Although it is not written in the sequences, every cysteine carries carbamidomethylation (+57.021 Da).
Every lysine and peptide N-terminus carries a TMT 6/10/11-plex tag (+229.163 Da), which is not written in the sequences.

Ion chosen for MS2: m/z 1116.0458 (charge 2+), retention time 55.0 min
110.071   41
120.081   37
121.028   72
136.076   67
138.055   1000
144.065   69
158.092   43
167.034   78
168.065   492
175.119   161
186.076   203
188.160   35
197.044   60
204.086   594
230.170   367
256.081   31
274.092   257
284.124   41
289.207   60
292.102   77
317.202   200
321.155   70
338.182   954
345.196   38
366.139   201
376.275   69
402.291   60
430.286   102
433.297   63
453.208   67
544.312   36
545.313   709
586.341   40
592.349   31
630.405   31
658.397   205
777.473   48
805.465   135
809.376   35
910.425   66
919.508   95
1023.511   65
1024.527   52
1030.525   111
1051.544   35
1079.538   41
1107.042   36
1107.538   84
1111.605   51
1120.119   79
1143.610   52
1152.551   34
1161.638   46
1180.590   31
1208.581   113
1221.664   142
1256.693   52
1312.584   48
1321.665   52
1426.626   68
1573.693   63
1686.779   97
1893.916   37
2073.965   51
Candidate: SLDLFNCEITNLEDYR, 99%
Modifications: only the fixed ones
Elemental formula: C94[13C]4H152N23[15N]O33S
Theoretical neutral mass: 2230.0779 Da
Intensity explained: 51%
Bond coverage: 13 of 15
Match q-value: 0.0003
Protein match: Acidic leucine-rich nuclear phosphoprotein 32 family member E (ANP32E, Q9BTT0)
Observed mass: 2230.077 Da
Matched peaks:
110.071   41 = unassigned
120.081   37 = imm F
121.028   72 = unassigned
136.076   67 = imm Y
138.055   1000 = unassigned
144.065   69 = unassigned
158.092   43 = y1-NH3
167.034   78 = unassigned
168.065   492 = unassigned
175.119   161 = y1
186.076   203 = unassigned
188.160   35 = unassigned
197.044   60 = unassigned
204.086   594 = unassigned
230.170   367 = cleaved tag
256.081   31 = unassigned
274.092   257 = unassigned
284.124   41 = unassigned
289.207   60 = a1
292.102   77 = unassigned
317.202   200 = b1
321.155   70 = y2-NH3
338.182   954 = y2
345.196   38 = unassigned
366.139   201 = unassigned
376.275   69 = unassigned
402.291   60 = a2
430.286   102 = b2
433.297   63 = unassigned
453.208   67 = y3
544.312   36 = unassigned
545.313   709 = b3
586.341   40 = unassigned
592.349   31 = unassigned
630.405   31 = a4
658.397   205 = b4
777.473   48 = a5
805.465   135 = b5
809.376   35 = y6
910.425   66 = y7
919.508   95 = b6
1023.511   65 = y8
1024.527   52 = unassigned
1030.525   111 = unassigned
1051.544   35 = a7
1079.538   41 = b7
1107.042   36 = precursor-H2O 2+
1107.538   84 = precursor-NH3 2+
1111.605   51 = unassigned
1120.119   79 = unassigned
1143.610   52 = unassigned
1152.551   34 = y9
1161.638   46 = unassigned
1180.590   31 = a8
1208.581   113 = b8
1221.664   142 = unassigned
1256.693   52 = unassigned
1312.584   48 = y10
1321.665   52 = b9
1426.626   68 = y11
1573.693   63 = y12
1686.779   97 = y13
1893.916   37 = b14
2073.965   51 = unassigned

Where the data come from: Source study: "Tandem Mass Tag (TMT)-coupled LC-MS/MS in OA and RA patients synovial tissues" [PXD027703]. The sample under study is from Homo sapiens. Conditions of this sample: run type: fraction series; material: synovial tissue; mixed groups: rheumatoid arthritis pools and osteoarthritis pools; extract: high pH reversed-phase peptide fraction. The proteins had been digested by trypsin. Spectra from Q Exactive, fragmentation method HCD.